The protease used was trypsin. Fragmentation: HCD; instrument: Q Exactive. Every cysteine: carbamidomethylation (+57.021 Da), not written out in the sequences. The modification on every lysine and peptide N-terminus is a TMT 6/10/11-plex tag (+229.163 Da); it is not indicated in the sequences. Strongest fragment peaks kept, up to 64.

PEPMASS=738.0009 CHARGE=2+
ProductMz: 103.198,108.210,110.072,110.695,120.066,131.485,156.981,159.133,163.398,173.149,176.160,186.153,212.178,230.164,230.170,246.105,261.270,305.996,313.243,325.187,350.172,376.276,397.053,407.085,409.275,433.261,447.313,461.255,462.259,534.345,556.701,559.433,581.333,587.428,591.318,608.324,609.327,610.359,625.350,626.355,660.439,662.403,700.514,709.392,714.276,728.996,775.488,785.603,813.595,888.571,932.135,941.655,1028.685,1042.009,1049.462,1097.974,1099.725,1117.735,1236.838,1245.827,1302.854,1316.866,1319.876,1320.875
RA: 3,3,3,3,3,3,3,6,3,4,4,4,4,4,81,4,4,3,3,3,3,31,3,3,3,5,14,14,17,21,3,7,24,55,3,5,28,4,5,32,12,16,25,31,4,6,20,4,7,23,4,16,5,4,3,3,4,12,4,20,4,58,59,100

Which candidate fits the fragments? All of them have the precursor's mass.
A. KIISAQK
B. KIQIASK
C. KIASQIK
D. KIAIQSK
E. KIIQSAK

Candidate E, KIIQSAK. The matched b and y ions number 8 for A, 8 for B, 6 for C, 6 for D and 12 for E.

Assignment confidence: confident, 99%
Peak labels:
m/z 230.170: tag ion
m/z 376.276: y1
m/z 447.313: y2
m/z 534.345: y3
m/z 559.433: a1
m/z 587.428: b1
m/z 662.403: y4
m/z 700.514: b2
m/z 728.996: precursor-H2O++
m/z 775.488: y5
m/z 785.603: a3
m/z 813.595: b3
m/z 888.571: y6
m/z 941.655: b4
m/z 1028.685: b5
m/z 1099.725: b6